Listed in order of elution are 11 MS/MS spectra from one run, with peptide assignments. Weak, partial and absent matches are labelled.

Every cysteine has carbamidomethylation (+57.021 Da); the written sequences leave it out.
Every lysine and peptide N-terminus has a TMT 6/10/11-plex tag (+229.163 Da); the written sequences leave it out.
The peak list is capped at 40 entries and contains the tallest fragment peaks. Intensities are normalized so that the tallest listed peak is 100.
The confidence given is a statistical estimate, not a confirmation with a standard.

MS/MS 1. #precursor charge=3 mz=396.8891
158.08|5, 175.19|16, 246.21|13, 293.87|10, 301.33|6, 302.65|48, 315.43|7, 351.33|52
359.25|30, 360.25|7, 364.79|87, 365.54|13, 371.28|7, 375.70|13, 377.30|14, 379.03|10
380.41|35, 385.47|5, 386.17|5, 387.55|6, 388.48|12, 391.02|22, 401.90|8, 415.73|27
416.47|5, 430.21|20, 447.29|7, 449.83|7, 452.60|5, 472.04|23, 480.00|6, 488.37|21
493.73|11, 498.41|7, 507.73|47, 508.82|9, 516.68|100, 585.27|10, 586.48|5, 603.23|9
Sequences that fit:
- AERDEIAR	0.90
- AERDELAR	0.05
I/L variants: identical fragment masses.
Formula: C46[13C]4H86N15[15N]O17 | Bonds covered: 7 of 7 | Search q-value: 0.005 | Measured neutral mass: 1187.645 Da
Assignments, assuming the first:
158.08|5 = y1-NH3, 175.19|16 = y1, 246.21|13 = y2, 293.87|10 = b3 2+ or y5-NH3 2+, 301.33|6 = b1, 302.65|48 = y5 2+, 315.43|7 = unknown, 351.33|52 = b4 2+
359.25|30 = y3, 360.25|7 = y3 M+1, 364.79|87 = unknown, 365.54|13 = unknown, 371.28|7 = unknown, 375.70|13 = unknown, 377.30|14 = unknown, 379.03|10 = unknown
380.41|35 = y6 2+, 385.47|5 = unknown, 386.17|5 = unknown, 387.55|6 = unknown, 388.48|12 = unknown, 391.02|22 = precursor-H2O 3+, 401.90|8 = unknown, 415.73|27 = b5 2+
416.47|5 = unknown, 430.21|20 = b2, 447.29|7 = unknown, 449.83|7 = unknown, 452.60|5 = unknown, 472.04|23 = unknown, 480.00|6 = unknown, 488.37|21 = y4
493.73|11 = unknown, 498.41|7 = unknown, 507.73|47 = b7 2+, 508.82|9 = unknown, 516.68|100 = unknown, 585.27|10 = unknown, 586.48|5 = unknown, 603.23|9 = y5

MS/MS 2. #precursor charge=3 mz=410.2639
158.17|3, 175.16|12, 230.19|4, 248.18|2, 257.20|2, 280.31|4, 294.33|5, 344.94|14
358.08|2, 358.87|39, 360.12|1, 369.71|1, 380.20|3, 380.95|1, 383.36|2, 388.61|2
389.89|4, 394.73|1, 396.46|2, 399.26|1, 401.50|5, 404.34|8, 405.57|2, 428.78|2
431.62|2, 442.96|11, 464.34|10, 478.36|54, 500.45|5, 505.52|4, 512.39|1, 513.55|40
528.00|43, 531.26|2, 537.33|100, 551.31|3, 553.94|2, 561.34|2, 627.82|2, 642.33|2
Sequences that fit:
- KEPAAVR	0.80
Measured neutral mass: 1227.770 Da
Assignments:
158.17|3 = y1-NH3, 175.16|12 = y1, 230.19|4 = unknown, 248.18|2 = unknown, 257.20|2 = unknown, 280.31|4 = unknown, 294.33|5 = b1 2+, 344.94|14 = y3
358.08|2 = unknown, 358.87|39 = b2 2+, 360.12|1 = unknown, 369.71|1 = unknown, 380.20|3 = unknown, 380.95|1 = unknown, 383.36|2 = unknown, 388.61|2 = unknown
389.89|4 = unknown, 394.73|1 = unknown, 396.46|2 = unknown, 399.26|1 = unknown, 401.50|5 = unknown, 404.34|8 = precursor-H2O 3+, 405.57|2 = unknown, 428.78|2 = unknown
431.62|2 = unknown, 442.96|11 = b4 2+, 464.34|10 = unknown, 478.36|54 = b5 2+, 500.45|5 = unknown, 505.52|4 = unknown, 512.39|1 = unknown, 513.55|40 = y5
528.00|43 = b6 2+, 531.26|2 = unknown, 537.33|100 = unknown, 551.31|3 = unknown, 553.94|2 = unknown, 561.34|2 = unknown, 627.82|2 = unknown, 642.33|2 = y6

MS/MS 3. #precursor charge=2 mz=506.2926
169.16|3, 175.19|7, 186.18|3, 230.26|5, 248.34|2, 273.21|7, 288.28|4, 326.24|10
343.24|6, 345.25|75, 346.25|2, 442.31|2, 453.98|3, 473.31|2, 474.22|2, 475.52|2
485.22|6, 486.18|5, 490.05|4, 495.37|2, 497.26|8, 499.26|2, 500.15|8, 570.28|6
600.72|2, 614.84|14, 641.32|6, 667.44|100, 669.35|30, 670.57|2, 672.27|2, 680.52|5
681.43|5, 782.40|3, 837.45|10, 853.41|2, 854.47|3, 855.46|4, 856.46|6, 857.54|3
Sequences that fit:
- PDGPALGR	0.40
Measured neutral mass: 1010.571 Da
Assignments:
169.16|3 = unknown, 175.19|7 = y1, 186.18|3 = unknown, 230.26|5 = unknown, 248.34|2 = unknown, 273.21|7 = unknown, 288.28|4 = unknown, 326.24|10 = unknown
343.24|6 = y7 2+, 345.25|75 = y3, 346.25|2 = unknown, 442.31|2 = b2, 453.98|3 = unknown, 473.31|2 = unknown, 474.22|2 = unknown, 475.52|2 = unknown
485.22|6 = unknown, 486.18|5 = unknown, 490.05|4 = unknown, 495.37|2 = unknown, 497.26|8 = precursor-H2O 2+, 499.26|2 = b3, 500.15|8 = unknown, 570.28|6 = y6
600.72|2 = unknown, 614.84|14 = unknown, 641.32|6 = unknown, 667.44|100 = b5, 669.35|30 = unknown, 670.57|2 = unknown, 672.27|2 = unknown, 680.52|5 = unknown
681.43|5 = unknown, 782.40|3 = unknown, 837.45|10 = b7, 853.41|2 = unknown, 854.47|3 = unknown, 855.46|4 = unknown, 856.46|6 = unknown, 857.54|3 = unknown

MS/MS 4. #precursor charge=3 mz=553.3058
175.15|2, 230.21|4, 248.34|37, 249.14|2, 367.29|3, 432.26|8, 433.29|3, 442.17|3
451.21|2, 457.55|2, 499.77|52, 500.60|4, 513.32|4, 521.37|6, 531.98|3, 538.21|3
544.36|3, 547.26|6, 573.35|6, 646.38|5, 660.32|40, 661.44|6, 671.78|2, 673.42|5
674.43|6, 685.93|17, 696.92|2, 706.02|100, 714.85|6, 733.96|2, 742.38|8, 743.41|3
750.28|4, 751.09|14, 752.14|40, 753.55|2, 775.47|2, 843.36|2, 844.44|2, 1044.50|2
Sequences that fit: unknown
Measured neutral mass: 1656.896 Da

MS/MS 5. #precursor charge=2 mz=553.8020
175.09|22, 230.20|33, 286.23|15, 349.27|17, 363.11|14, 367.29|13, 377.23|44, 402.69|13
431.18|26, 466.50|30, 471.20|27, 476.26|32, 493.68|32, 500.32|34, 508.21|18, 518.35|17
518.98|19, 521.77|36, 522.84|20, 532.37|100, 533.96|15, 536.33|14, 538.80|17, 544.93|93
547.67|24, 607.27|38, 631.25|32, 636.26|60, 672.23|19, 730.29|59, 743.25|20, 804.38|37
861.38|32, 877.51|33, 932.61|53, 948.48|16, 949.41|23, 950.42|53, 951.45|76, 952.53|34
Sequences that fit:
- FVCPAGAR	0.95
Formula: C46[13C]4H80N13[15N]O12S | Bonds covered: 6 of 7 | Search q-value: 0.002 | Measured neutral mass: 1105.589 Da
Assignments:
175.09|22 = y1, 230.20|33 = unknown, 286.23|15 = unknown, 349.27|17 = a1, 363.11|14 = unknown, 367.29|13 = unknown, 377.23|44 = b1, 402.69|13 = unknown
431.18|26 = unknown, 466.50|30 = unknown, 471.20|27 = y5, 476.26|32 = b2, 493.68|32 = unknown, 500.32|34 = unknown, 508.21|18 = unknown, 518.35|17 = unknown
518.98|19 = unknown, 521.77|36 = unknown, 522.84|20 = unknown, 532.37|100 = unknown, 533.96|15 = unknown, 536.33|14 = unknown, 538.80|17 = unknown, 544.93|93 = precursor-H2O 2+
547.67|24 = unknown, 607.27|38 = unknown, 631.25|32 = y6, 636.26|60 = b3, 672.23|19 = unknown, 730.29|59 = y7, 743.25|20 = unknown, 804.38|37 = b5
861.38|32 = b6, 877.51|33 = unknown, 932.61|53 = unknown, 948.48|16 = unknown, 949.41|23 = unknown, 950.42|53 = unknown, 951.45|76 = unknown, 952.53|34 = unknown

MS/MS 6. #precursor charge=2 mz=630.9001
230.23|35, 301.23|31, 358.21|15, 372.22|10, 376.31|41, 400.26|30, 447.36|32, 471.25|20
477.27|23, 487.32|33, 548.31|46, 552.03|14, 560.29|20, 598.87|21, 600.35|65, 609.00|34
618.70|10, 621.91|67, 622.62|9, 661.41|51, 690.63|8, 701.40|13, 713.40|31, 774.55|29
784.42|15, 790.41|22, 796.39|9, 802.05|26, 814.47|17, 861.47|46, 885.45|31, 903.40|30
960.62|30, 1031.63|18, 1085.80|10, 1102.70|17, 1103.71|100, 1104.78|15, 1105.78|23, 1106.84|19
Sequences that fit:
- QELIATK	0.60
- EQLLTAK	0.30
The evidence is split between these peptides.
Measured neutral mass: 1259.786 Da
Assignments, assuming the first:
230.23|35 = unknown, 301.23|31 = unknown, 358.21|15 = b1, 372.22|10 = unknown, 376.31|41 = y1, 400.26|30 = unknown, 447.36|32 = unknown, 471.25|20 = unknown
477.27|23 = y2, 487.32|33 = b2, 548.31|46 = y3, 552.03|14 = unknown, 560.29|20 = unknown, 598.87|21 = unknown, 600.35|65 = b3, 609.00|34 = unknown
618.70|10 = unknown, 621.91|67 = precursor-H2O 2+, 622.62|9 = unknown, 661.41|51 = y4, 690.63|8 = unknown, 701.40|13 = unknown, 713.40|31 = b4, 774.55|29 = y5
784.42|15 = b5, 790.41|22 = unknown, 796.39|9 = unknown, 802.05|26 = unknown, 814.47|17 = unknown, 861.47|46 = unknown, 885.45|31 = b6, 903.40|30 = y6
960.62|30 = unknown, 1031.63|18 = unknown, 1085.80|10 = unknown, 1102.70|17 = unknown, 1103.71|100 = unknown, 1104.78|15 = unknown, 1105.78|23 = unknown, 1106.84|19 = unknown

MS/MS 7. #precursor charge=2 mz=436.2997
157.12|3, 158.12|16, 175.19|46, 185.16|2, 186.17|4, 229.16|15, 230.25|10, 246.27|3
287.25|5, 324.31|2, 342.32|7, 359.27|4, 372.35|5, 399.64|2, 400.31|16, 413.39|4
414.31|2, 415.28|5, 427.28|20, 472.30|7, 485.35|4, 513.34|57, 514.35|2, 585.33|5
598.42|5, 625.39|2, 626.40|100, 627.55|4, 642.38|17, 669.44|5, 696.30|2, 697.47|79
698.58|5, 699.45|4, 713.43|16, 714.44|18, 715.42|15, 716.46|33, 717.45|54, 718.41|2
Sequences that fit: unidentified
Measured neutral mass: 870.585 Da

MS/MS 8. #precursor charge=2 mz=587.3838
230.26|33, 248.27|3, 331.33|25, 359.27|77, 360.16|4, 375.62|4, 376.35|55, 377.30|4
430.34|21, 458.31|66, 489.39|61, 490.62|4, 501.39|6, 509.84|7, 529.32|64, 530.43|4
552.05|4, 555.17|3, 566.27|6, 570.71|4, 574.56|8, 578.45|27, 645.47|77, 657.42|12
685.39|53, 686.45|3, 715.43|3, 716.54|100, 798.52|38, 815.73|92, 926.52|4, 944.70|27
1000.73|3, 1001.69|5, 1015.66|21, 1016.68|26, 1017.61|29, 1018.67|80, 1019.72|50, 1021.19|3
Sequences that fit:
- EVAGVLK	0.80
Measured neutral mass: 1172.753 Da
Assignments:
230.26|33 = unknown, 248.27|3 = unknown, 331.33|25 = a1, 359.27|77 = b1, 360.16|4 = b1 M+1, 375.62|4 = unknown, 376.35|55 = y1, 377.30|4 = y1 M+1
430.34|21 = a2, 458.31|66 = b2, 489.39|61 = y2, 490.62|4 = unknown, 501.39|6 = a3, 509.84|7 = unknown, 529.32|64 = b3, 530.43|4 = b3 M+1
552.05|4 = unknown, 555.17|3 = unknown, 566.27|6 = unknown, 570.71|4 = unknown, 574.56|8 = unknown, 578.45|27 = precursor-H2O 2+, 645.47|77 = y4, 657.42|12 = a5
685.39|53 = b5, 686.45|3 = b5 M+1, 715.43|3 = unknown, 716.54|100 = y5, 798.52|38 = b6, 815.73|92 = y6, 926.52|4 = unknown, 944.70|27 = unknown
1000.73|3 = unknown, 1001.69|5 = unknown, 1015.66|21 = unknown, 1016.68|26 = unknown, 1017.61|29 = unknown, 1018.67|80 = unknown, 1019.72|50 = unknown, 1021.19|3 = unknown

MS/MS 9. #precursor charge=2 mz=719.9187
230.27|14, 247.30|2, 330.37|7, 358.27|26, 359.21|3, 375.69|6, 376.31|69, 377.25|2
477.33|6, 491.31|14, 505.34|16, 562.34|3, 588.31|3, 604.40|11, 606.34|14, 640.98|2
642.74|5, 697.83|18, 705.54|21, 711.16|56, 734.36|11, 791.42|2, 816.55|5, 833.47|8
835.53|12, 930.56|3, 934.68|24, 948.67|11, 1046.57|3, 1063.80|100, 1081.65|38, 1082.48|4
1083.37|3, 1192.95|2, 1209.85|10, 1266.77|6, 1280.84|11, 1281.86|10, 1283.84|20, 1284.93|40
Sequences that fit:
- FNQLTTEK	0.70
- FNLQTTEK	0.10
The order of two neighbouring residues is in doubt.
Measured neutral mass: 1437.823 Da
Assignments, assuming the first:
230.27|14 = unknown, 247.30|2 = unknown, 330.37|7 = unknown, 358.27|26 = y1-H2O, 359.21|3 = unknown, 375.69|6 = unknown, 376.31|69 = y1, 377.25|2 = b1
477.33|6 = unknown, 491.31|14 = b2, 505.34|16 = y2, 562.34|3 = unknown, 588.31|3 = y3-H2O, 604.40|11 = unknown, 606.34|14 = y3, 640.98|2 = unknown
642.74|5 = unknown, 697.83|18 = unknown, 705.54|21 = unknown, 711.16|56 = precursor-H2O 2+, 734.36|11 = unknown, 791.42|2 = unknown, 816.55|5 = b5-NH3, 833.47|8 = b5
835.53|12 = unknown, 930.56|3 = y6-H2O, 934.68|24 = b6, 948.67|11 = y6, 1046.57|3 = b7-NH3, 1063.80|100 = unknown, 1081.65|38 = unknown, 1082.48|4 = unknown
1083.37|3 = unknown, 1192.95|2 = unknown, 1209.85|10 = unknown, 1266.77|6 = unknown, 1280.84|11 = unknown, 1281.86|10 = unknown, 1283.84|20 = unknown, 1284.93|40 = unknown

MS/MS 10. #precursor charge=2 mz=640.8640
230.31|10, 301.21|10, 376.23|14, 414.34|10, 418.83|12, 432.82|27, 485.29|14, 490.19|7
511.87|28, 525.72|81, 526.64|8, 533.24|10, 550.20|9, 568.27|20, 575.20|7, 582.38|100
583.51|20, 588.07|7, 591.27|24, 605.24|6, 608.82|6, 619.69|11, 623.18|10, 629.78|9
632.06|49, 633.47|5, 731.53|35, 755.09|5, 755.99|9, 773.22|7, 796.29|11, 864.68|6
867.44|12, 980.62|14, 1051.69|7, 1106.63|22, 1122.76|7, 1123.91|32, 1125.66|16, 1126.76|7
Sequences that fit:
- ALAFVPYDR	0.95
Formula: C58[13C]4H94N13[15N]O15 | Bonds covered: 5 of 8 | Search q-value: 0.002 | Measured neutral mass: 1279.713 Da
Assignments:
230.31|10 = unknown, 301.21|10 = b1, 376.23|14 = unknown, 414.34|10 = b2, 418.83|12 = unknown, 432.82|27 = unknown, 485.29|14 = b3, 490.19|7 = unknown
511.87|28 = unknown, 525.72|81 = unknown, 526.64|8 = unknown, 533.24|10 = y4-NH3, 550.20|9 = y4, 568.27|20 = unknown, 575.20|7 = unknown, 582.38|100 = unknown
583.51|20 = unknown, 588.07|7 = unknown, 591.27|24 = unknown, 605.24|6 = unknown, 608.82|6 = unknown, 619.69|11 = unknown, 623.18|10 = unknown, 629.78|9 = unknown
632.06|49 = precursor-H2O 2+, 633.47|5 = unknown, 731.53|35 = b5, 755.09|5 = unknown, 755.99|9 = unknown, 773.22|7 = unknown, 796.29|11 = y6, 864.68|6 = unknown
867.44|12 = y7, 980.62|14 = y8, 1051.69|7 = unknown, 1106.63|22 = b8, 1122.76|7 = unknown, 1123.91|32 = unknown, 1125.66|16 = unknown, 1126.76|7 = unknown

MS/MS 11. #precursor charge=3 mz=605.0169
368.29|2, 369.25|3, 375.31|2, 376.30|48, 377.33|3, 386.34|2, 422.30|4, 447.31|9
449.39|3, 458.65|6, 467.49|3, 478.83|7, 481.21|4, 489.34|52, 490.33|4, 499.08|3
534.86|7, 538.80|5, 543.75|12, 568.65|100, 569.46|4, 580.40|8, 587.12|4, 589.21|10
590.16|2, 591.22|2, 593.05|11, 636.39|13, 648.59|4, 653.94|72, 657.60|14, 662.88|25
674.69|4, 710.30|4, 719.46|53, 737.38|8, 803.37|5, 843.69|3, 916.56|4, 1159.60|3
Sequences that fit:
- IFTPDLCTFIK	0.99
Formula: C80[13C]8H139N15[15N]2O21S | Bonds covered: 8 of 10 | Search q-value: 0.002 | Measured neutral mass: 1812.029 Da
Assignments:
368.29|2 = unknown, 369.25|3 = y4 2+, 375.31|2 = unknown, 376.30|48 = y1, 377.33|3 = y1 M+1, 386.34|2 = unknown, 422.30|4 = unknown, 447.31|9 = unknown
449.39|3 = y5 2+, 458.65|6 = unknown, 467.49|3 = unknown, 478.83|7 = unknown, 481.21|4 = unknown, 489.34|52 = y2, 490.33|4 = b2, 499.08|3 = unknown
534.86|7 = unknown, 538.80|5 = b7 2+, 543.75|12 = unknown, 568.65|100 = unknown, 569.46|4 = unknown, 580.40|8 = b8-H2O 2+, 587.12|4 = unknown, 589.21|10 = b8 2+
590.16|2 = unknown, 591.22|2 = b3, 593.05|11 = unknown, 636.39|13 = y3, 648.59|4 = unknown, 653.94|72 = b9-H2O 2+, 657.60|14 = unknown, 662.88|25 = unknown
674.69|4 = unknown, 710.30|4 = unknown, 719.46|53 = b10 2+, 737.38|8 = y4, 803.37|5 = b5, 843.69|3 = unknown, 916.56|4 = b6, 1159.60|3 = b8-H2O

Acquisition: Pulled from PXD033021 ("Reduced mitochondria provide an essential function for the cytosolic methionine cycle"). Source species: Paratrimastix pyriformis. Conditions of this sample: material: cells; tmt channels: differential centrifugation subcellular fractions (LOPIT). Protease for the digest: trypsin. Recorded with CID fragmentation (instrument: Orbitrap Fusion). Fragments were measured at unit resolution, so match them within 0.5 m/z.